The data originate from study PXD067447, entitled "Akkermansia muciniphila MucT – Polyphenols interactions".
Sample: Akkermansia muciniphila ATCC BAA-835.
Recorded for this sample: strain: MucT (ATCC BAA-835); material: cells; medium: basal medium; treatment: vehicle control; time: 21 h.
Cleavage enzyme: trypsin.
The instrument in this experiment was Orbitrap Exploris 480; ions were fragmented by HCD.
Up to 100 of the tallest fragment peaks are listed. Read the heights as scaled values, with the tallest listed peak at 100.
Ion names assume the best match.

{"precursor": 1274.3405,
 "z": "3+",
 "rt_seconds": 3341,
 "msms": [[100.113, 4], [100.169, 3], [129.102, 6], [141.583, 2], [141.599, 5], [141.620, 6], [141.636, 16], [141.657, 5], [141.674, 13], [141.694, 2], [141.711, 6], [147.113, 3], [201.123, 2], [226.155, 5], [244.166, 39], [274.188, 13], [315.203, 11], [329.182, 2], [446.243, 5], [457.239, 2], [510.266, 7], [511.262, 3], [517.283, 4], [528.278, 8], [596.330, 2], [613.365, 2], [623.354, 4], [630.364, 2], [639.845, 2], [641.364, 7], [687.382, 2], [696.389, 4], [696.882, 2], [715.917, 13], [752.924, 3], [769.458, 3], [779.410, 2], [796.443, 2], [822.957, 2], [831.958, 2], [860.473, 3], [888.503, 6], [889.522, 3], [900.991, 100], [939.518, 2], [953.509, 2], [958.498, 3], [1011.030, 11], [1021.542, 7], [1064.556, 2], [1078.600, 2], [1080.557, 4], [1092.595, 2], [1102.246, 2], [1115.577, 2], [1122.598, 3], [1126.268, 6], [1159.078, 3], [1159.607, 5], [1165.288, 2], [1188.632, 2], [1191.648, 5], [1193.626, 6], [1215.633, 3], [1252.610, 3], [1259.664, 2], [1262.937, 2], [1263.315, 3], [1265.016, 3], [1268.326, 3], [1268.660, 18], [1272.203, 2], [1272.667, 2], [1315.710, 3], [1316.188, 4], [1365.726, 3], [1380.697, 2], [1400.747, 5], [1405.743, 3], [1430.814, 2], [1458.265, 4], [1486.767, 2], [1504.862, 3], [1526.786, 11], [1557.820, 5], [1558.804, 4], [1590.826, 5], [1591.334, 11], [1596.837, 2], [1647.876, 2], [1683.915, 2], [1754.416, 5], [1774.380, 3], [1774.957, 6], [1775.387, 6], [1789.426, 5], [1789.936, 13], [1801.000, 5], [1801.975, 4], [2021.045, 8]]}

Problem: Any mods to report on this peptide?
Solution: No modifications to list.

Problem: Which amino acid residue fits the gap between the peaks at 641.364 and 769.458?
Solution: The two peaks differ by 128.094; this matches lysine (K), residue mass 128.095.

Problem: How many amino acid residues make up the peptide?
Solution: A total of 37 residues.

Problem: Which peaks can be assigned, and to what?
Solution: y1 +K = 147.11; y2 +P = 244.17; y3 +A = 315.20; y4 +M = 446.24; y5 +A = 517.28; y6 +L = 630.36; y13 = 1430.81; y13++ = 715.92; y17++ = 900.99; y18++ +D = 958.50; y21++ +AGW = 1115.58; y22++ +S = 1159.08; y23++ +I = 1215.63; y27++ = 1400.75; y28++ +D = 1458.27; y29++ +H = 1526.79; y30++ +K = 1590.83; y34+++ = 1188.63; b2 +SL = 201.12; b4 +GA = 329.18; b5 +Q = 457.24; b6 +A = 528.28; b7 +I = 641.36; b8 +K = 769.46; b10 +HD = 1021.54; b11 +A = 1092.60; b12 +V = 1191.65; b12++ = 596.33; b13++ +S = 639.85; b14++ +I = 696.39; b15 +I = 1504.86; b15++ = 752.92; b16++ +S = 796.44; b17++ +A = 831.96; b18++ +G = 860.47; b19++ +W = 953.51; b20 +D = 2021.05; b20++ = 1011.03; b35++ = 1789.43; y1-H2O = 129.10; y2-H2O = 226.16; b6-H2O = 510.27; b7-H2O = 623.35; b9-H2O = 888.50; b14-H2O++ = 687.38; b17-H2O++ = 822.96; a7 = 613.37; p-H2O+++ = 1268.33; p-NH3+++ = 1268.66; y30++ 13C = 1591.33; b35++ 13C = 1789.94

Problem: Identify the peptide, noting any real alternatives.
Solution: SLGAQAIKHDAVSIISAGWDPGTDSVIRTLMLAMAPK
Assignment confidence: confident, 99%